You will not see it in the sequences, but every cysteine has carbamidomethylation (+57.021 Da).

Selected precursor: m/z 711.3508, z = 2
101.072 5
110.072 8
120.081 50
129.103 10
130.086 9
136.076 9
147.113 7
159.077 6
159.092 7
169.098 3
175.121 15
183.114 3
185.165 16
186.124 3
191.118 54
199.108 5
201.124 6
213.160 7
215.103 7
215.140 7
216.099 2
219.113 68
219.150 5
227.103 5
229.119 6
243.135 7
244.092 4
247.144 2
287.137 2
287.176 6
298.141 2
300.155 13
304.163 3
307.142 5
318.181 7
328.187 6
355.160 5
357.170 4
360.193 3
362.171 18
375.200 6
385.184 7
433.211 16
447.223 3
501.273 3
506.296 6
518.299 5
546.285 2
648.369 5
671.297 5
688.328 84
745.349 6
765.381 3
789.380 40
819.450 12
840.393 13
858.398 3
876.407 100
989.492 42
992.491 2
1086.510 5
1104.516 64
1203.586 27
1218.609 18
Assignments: imm F = 120.081 | y1+ = 175.121 | int LS-H2O = 183.114 | a2+ = 191.118 | int TP = 199.108 | int LS = 201.124 | int VD = 215.103 | b2+ = 219.113 | int FV-CO = 219.150 | int DL = 229.119 | int FV = 247.144 | y2-NH3+ = 287.137 | y2+ = 304.163 | b3+ = 318.181 | int VDL = 328.187 | int FVD = 362.171 | y3+ = 375.200 | b4+ = 433.211 | y6-NH3+ = 671.297 | y6+ = 688.328 | y7+ = 789.380 | y8-H2O+ = 858.398 | y8+ = 876.407 | y9+ = 989.492 | y10-H2O+ = 1086.510 | y10+ = 1104.516 | y11+ = 1203.586
Best match: AFVDLSTPSEAER
ID confidence: confident
Mods: none
Formula: C61H96N16O23
Calculated mass: 1420.6834 Da
Mass error: +2.5 ppm
Matched intensity: 73%
Cleavages seen: 9 of 12
From protein: RRM domain-containing protein (SMACR_04785, A0A8S9A4D6)
Location: 97-109
Organism: Sordaria macrospora
Precursor neutral mass: 1420.687 Da
Order not fixed by the main ion series: A1-F2, P8-E10

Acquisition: In terms of species, the sample is from Sordaria macrospora. Sample details: material: mycelium; medium: biomalt maize medium (BMM), liquid; time: 3 days growth; extract: anti-TagRFP-T pulldown, in-gel tryptic digest. The protease here was trypsin. Instrument of acquisition: Q Exactive HF. Fragment peaks have been charge-reduced to 1+ wherever their charge could be determined.